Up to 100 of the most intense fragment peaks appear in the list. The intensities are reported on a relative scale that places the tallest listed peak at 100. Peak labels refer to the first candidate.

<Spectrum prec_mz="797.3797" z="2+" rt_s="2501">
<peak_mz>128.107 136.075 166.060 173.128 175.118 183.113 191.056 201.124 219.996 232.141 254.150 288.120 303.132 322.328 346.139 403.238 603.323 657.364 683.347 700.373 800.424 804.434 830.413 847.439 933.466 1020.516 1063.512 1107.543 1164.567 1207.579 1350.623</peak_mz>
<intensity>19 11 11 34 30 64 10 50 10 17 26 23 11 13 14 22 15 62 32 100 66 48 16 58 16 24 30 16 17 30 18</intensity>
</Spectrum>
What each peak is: {"175.118": "y1", "232.141": "y2", "403.238": "y3", "603.323": "y5", "700.373": "y6", "847.439": "y7", "1063.512": "y9", "1207.579": "y11", "201.124": "b2", "683.347": "y6-NH3", "830.413": "y7-NH3", "183.113": "b2-H2O", "254.150": "b3-H2O", "173.128": "a2", "288.120": "TAD internal"}
Call: VTADGSSEFPAEK(carb)GR
Reliability: 0.90
Not ruled out: none in contention
Molecular formula: C66H104N20O26
Precursor error: +1.1 ppm
Bond coverage: 9 of 14
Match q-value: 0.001
Protein's organism: Salpingoeca rosetta
Order taken from the database: V1-T2, A3-D4, G5-S6, S7-E8, A11-E12

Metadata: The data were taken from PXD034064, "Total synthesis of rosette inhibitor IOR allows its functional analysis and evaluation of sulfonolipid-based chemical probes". Cleaved with trypsin.